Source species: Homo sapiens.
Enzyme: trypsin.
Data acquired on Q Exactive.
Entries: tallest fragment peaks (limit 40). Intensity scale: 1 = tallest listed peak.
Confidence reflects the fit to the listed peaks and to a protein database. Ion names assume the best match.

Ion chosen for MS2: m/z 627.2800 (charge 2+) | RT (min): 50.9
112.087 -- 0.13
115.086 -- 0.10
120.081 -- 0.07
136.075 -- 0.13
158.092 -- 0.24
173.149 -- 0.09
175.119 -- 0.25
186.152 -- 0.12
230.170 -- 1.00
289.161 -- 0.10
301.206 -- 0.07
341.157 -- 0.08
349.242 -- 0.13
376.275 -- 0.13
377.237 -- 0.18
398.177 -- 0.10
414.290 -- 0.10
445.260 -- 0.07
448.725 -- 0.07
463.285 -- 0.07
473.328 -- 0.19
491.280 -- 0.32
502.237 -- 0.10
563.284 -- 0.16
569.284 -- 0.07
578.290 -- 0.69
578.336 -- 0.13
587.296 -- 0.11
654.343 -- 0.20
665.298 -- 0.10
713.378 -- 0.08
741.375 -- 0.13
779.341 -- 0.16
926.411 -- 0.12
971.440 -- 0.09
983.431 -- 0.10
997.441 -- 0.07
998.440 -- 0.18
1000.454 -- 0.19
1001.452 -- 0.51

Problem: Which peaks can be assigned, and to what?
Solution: y1 +R = 175.119, y3 +GG = 289.161, b1 +[TMT6plex]-F = 377.237, b2 +N = 491.280, b3 +Y = 654.343, b4 +S = 741.375, y1-NH3 = 158.092, y6-H3PO4 = 502.237, y7-H3PO4 = 665.298, y8-H3PO4 = 779.341, a1 = 349.242, a2 = 463.285, a4 = 713.378, precursor-H3PO4^2 = 578.290, imm(R-NH3) = 112.087, imm(F) = 120.081, imm(Y) = 136.075, tag ion = 230.170

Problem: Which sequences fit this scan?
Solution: [TMT6plex]-FNYSGS[Phospho]GGR, probability 0.95

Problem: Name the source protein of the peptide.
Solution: Interleukin enhancer-binding factor 3 (ILF3, Q12906), residues 807 to 815.

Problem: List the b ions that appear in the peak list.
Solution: b1, b2, b3 and b4.

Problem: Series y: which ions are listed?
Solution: y1 and y3.

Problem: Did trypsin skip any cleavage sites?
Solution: Zero missed sites.